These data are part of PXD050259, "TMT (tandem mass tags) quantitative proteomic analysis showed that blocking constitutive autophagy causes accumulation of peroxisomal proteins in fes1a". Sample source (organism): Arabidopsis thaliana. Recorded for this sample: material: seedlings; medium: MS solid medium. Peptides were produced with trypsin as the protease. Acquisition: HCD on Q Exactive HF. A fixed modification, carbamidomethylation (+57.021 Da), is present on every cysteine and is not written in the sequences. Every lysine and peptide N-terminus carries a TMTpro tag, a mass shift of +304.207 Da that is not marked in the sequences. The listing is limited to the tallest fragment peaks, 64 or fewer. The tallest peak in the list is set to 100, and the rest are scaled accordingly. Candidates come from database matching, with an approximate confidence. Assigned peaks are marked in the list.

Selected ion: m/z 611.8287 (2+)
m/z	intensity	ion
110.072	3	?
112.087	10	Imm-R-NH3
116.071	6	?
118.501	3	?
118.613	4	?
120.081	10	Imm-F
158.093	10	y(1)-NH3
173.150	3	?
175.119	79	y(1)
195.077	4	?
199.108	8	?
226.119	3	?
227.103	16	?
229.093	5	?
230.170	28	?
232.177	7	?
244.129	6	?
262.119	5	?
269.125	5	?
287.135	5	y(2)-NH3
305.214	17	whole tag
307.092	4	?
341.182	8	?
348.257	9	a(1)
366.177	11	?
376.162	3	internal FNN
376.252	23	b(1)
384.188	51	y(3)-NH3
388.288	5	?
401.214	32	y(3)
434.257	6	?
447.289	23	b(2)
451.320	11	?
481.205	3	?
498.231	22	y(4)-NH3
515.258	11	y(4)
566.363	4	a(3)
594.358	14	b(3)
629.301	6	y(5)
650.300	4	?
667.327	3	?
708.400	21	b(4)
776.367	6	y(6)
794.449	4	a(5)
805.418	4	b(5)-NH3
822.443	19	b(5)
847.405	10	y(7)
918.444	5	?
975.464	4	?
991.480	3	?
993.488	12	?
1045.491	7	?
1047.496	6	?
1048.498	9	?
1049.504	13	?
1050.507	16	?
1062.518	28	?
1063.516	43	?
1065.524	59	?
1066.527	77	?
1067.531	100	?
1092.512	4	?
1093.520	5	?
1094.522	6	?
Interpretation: AAFNNPER
Match confidence: 99%
Molecular formula: C47[13C]7H84N14[15N]2O16
Calculated mass: 1221.6427 Da
Share of listed intensity explained: 41%
Measured neutral mass: 1221.643 Da